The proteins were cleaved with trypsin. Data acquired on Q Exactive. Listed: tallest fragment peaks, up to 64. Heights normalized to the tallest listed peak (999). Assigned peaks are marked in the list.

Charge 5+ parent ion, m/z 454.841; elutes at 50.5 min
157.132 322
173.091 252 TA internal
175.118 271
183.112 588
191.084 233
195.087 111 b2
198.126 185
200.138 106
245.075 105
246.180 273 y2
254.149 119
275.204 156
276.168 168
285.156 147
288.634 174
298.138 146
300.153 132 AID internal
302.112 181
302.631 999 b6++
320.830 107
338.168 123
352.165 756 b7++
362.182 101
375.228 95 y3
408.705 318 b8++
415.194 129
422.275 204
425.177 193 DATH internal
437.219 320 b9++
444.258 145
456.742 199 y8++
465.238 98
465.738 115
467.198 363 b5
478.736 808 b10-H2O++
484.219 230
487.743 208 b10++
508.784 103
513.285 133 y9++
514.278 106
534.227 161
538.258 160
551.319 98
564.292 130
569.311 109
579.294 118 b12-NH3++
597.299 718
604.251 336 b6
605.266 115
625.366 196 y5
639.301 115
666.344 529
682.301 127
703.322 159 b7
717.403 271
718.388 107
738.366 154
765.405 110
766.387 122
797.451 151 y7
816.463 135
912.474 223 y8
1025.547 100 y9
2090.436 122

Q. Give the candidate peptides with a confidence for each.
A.
1. HGSGQHVLGTVTAIDATHIEVK (confident)

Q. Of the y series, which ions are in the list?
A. y2, y3, y5, y7, y8 and y9.

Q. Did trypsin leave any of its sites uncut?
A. No.